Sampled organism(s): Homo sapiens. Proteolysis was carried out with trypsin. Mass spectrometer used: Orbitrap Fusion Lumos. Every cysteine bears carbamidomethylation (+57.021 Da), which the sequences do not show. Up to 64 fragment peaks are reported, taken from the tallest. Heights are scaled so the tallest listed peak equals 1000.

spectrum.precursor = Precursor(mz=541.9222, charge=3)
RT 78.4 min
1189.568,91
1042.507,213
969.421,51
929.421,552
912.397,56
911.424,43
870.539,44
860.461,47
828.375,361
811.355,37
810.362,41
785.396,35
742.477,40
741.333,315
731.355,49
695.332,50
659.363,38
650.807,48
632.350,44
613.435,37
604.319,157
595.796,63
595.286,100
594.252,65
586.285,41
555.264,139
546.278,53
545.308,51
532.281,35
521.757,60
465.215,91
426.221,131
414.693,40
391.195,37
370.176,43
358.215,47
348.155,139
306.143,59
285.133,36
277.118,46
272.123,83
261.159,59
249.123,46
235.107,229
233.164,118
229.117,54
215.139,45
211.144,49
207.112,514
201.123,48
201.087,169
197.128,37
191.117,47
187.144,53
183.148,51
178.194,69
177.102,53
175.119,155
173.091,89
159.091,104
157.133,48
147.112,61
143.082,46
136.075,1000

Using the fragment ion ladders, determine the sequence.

Precursor neutral mass is 1622.745 Da (m/z 541.9222, charge state 3+).

y ions: C-terminus first, starting mass water plus a proton (19.018):
y1 175.119: +156.101 = R
y3 426.221: +251.102 = maybe H + N; order not shown
y4 555.264: +129.043 = E
y5 741.333: +186.069 = W
y6 828.375: +87.042 = S
y7 929.421: +101.046 = T
y8 1042.507: +113.086 = L/I
y9 1189.568: +147.061 = F
Whole peptide (MH+) minus the last y ion: 434.18 = an unassigned stretch

b series from the N-terminal end, starting value H+ (1.007):
b2 235.107: +234.100 = maybe A + Y, or F + S, or H + P; order not shown
b3 306.143: +71.036 = A
b ion 695.332: +389.189 = an unassigned stretch

Between the cleavages of b 306.143 and y 1189.568, by the precursor mass: 129.05 = E

Sequence with mass gaps: <234.100>AEFLTSWE<251.102>R. Any L could be I.

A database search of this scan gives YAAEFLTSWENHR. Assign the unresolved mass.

YA weighs 234.100, for the gap of 234.100.
NH weighs 251.102, for the gap of 251.102.
Calculated mass 1622.748 Da; observed 1622.745 Da.

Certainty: 99%
Marked peaks:
136.08  imm Y
143.08  int(AA)
159.09  imm W
173.09  int(AE-CO)
175.12  y1
187.14  int(LT-CO)
197.13  int(LT-H2O)
201.09  int(AE)
207.11  a2
215.14  int(LT)
233.16  int(FL-CO)
235.11  b2
249.12  int(EF-CO)
261.16  int(FL)
272.12  int(AAE)
277.12  int(EF)
306.14  b3
348.16  int(AEF)
414.69  y6 2+
426.22  y3
465.22  y7 2+
521.76  y8 2+
555.26  y4
586.29  y9-H2O 2+
595.29  y9 2+
650.81  y10-H2O 2+
695.33  b6
741.33  y5
810.36  y6-H2O
811.36  y6-NH3
828.38  y6
912.40  y7-NH3
929.42  y7
1042.51  y8
1189.57  y9